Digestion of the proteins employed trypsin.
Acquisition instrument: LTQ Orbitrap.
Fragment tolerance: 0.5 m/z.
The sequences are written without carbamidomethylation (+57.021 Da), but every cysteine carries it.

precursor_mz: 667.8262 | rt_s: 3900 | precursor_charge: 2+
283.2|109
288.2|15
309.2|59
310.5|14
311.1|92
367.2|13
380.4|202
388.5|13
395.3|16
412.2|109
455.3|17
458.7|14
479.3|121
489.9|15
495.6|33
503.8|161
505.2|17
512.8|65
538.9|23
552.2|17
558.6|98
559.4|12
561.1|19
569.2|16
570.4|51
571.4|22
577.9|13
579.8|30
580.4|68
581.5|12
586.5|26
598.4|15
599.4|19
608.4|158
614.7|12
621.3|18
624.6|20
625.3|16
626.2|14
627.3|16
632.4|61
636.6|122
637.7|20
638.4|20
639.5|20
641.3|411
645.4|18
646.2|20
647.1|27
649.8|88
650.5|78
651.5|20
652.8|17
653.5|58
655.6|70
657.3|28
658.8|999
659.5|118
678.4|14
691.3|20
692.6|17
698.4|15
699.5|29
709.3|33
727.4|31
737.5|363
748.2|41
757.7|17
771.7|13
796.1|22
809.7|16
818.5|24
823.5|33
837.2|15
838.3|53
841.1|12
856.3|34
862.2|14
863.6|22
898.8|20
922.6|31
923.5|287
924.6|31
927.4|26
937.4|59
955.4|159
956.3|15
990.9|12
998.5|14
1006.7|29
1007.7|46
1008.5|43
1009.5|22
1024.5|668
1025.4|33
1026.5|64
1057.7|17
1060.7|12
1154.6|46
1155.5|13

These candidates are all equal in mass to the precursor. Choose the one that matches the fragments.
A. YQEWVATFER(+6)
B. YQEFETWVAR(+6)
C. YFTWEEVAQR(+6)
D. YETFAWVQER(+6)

Option C.

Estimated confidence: 99%
Marked peaks:
* 309.2 = y2
* 380.4 = y3
* 479.3 = y4
* 608.4 = y5
* 737.5 = y6
* 923.5 = y7
* 1024.5 = y8
* 512.8 = y8²⁺
* 586.5 = y9²⁺
* 311.1 = b2
* 412.2 = b3
* 727.4 = b5
* 856.3 = b6
* 955.4 = b7
* 1026.5 = b8
* 503.8 = y8-H2O²⁺
* 580.4 = b4-H2O
* 709.3 = b5-H2O
* 838.3 = b6-H2O
* 937.4 = b7-H2O
* 283.2 = a2
* 658.8 = p-H2O²⁺
* 581.5 = b4-H2O M+1
* 924.6 = y7 M+1
* 956.3 = b7 M+1
* 1025.4 = y8 M+1